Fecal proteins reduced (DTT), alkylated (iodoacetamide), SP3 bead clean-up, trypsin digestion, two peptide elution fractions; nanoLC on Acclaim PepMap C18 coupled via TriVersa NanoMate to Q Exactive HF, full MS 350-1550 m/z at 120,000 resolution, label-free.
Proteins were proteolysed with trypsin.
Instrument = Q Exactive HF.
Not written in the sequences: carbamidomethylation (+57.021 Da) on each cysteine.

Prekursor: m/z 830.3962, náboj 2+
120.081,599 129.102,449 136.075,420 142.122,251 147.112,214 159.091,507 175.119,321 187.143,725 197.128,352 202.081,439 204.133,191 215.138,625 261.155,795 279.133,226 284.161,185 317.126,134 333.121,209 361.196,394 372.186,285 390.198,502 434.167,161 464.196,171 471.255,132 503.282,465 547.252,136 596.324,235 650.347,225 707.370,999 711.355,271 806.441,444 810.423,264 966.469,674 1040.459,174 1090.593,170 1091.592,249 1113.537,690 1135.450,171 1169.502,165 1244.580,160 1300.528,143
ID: ITSNMFCVGFLEGGK
How sure: 0.65
Other candidates: ITNSMFCVGFLEGGK, 0.30
More than one sequence is compatible with the scan.
Measured neutral mass: 1658.778 Da
Assigned peaks for the leading candidate: 120.081: imm F, 129.102: y1-H2O, 147.112: y1, 187.143: a2, 197.128: b2-H2O, 202.081: SN internal, 204.133: y2, 215.138: b2, 261.155: y3, 284.161: b3-H2O, 317.126: CVG internal, 333.121: SNM internal, 372.186: y4-H2O, 390.198: y4, 434.167: TSNM internal, 464.196: FCVG internal, 503.282: y5, 547.252: b5, 650.347: y6, 707.370: y7, 806.441: y8, 966.469: y9, 1113.537: y10, 1244.580: y11